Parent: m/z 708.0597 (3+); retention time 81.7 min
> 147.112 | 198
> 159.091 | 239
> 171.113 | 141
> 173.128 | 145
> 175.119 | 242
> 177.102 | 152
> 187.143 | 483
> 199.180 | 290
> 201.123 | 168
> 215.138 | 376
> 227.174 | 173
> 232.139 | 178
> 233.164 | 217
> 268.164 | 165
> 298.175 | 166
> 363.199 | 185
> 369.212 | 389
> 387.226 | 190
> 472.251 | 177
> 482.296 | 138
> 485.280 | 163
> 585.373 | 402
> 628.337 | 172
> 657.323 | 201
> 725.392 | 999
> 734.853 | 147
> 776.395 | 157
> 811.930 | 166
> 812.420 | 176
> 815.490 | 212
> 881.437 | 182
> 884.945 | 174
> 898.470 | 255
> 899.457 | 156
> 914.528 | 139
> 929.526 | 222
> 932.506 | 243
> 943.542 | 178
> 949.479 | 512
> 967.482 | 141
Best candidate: TLTALPGLFLQNQPGGGPAAAK (prob. 0.90)
Molecular formula: C96H156N26O28 | Explained intensity: 45% | Backbone bonds with an ion: 8 of 21 | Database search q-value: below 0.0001 | Protein: AP-4 complex subunit epsilon-1 (AP4E1, Q9UPM8) | Residues whose order the peaks leave open: T1-L2, T3-A4, P6-F9, L10-Q11, N12-Q13, G15-A21
Annotation: y1 (147.11) | y8 (628.34) | y9 (725.39) | y9++ (363.20) | y11 (967.48) | y17++ (811.93) | b2 (215.14) | b4 (387.23) | b9 (914.53) | y2-NH3 (201.12) | b3-H2O (298.18) | b4-H2O (369.21) | b5-H2O (482.30) | a2 (187.14) | int. GL (171.11) | int. LPG (268.16)

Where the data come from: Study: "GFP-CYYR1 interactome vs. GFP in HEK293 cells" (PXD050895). Organism of origin: Homo sapiens. Recorded for this sample: strain: HEK293; material: cell lysate; extract: GFP-Trap affinity pull-down. Proteins were cut into peptides with trypsin. Instrument and fragmentation method: Q Exactive HF-X, HCD.